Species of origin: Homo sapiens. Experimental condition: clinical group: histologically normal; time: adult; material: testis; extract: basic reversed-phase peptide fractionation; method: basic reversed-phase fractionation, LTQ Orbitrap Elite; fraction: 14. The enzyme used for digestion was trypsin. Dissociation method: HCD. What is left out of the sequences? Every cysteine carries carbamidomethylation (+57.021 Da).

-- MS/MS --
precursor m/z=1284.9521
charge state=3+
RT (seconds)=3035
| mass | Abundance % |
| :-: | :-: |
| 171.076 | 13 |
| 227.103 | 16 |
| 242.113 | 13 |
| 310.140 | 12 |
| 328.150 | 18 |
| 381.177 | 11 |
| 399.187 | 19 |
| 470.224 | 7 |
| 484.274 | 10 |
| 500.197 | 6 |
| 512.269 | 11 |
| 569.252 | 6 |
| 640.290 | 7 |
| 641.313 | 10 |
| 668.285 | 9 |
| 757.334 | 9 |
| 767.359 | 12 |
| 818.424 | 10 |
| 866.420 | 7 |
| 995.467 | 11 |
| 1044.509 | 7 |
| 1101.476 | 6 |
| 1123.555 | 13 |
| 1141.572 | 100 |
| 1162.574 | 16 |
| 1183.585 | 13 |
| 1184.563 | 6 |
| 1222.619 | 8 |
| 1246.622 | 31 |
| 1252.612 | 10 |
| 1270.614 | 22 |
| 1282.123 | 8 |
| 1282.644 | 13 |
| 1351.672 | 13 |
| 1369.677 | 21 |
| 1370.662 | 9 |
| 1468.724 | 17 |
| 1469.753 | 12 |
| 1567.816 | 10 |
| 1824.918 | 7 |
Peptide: STAPETAIECTQAPAPASEDEKVVVEPPEGEEKVEK via the M+1 peak (fairly confident)
Mods: only the fixed ones
Elemental formula: C163H263N41O64S
Monoisotopic mass: 3850.8306 Da
Share of listed intensity explained: 72%
Protein match: Chromodomain-helicase-DNA-binding protein 4 (CHD4, Q14839)
Protein's organism: Homo sapiens
Observed mass: 3851.834 Da (M+1 peak)
Order taken from the database: S1-Q12, P14-A15, P16-K22, P28-E29, G30-K36
What each peak is: b2-H2O 171.076, int. PE 227.103, b3-H2O 242.113, int. PET-H2O 310.140, int. PET 328.150, int. PPEG 381.177, int. TAPE 399.187, int. PASED 500.197, int. PETAI 512.269, b6-H2O 569.252, b7-H2O 640.290, int. PETAIE 641.313, y7 818.424, y9 1044.509, y10-H2O 1123.555, y10 1141.572, y21 2+ 1162.574, y23 2+ 1246.622, y11-H2O 1252.612, y11 1270.614, y24 2+ 1282.123, y12-H2O 1351.672, y12 1369.677, y14 1567.816